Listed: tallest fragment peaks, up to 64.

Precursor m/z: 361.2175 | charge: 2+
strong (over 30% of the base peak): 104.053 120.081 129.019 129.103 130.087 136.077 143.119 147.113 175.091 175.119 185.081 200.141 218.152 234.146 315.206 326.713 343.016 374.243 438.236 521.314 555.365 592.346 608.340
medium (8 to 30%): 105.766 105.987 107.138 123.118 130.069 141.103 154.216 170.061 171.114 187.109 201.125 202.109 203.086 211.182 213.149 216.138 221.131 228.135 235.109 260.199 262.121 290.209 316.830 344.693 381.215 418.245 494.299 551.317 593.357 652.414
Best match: LGGIFSK - low; else LGGLFSK - low
Measured neutral mass: 720.420 Da
Annotated peaks (best match):
147.113  y1
234.146  y2
381.215  y3
494.299  y4
551.317  y5
608.340  y6
171.114  b2
228.135  b3
129.103  y1-H2O
130.087  y1-NH3
216.138  y2-H2O
143.119  a2
200.141  a3
120.081  immonium F

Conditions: The origin of the sample is Saccharomyces cerevisiae. Experimental condition: material: mitochondria; genotype: fmp40 deletion; method: Orbitrap Exploris 480, DDA positive mode. Cleaved with trypsin. Spectra were acquired by HCD fragmentation.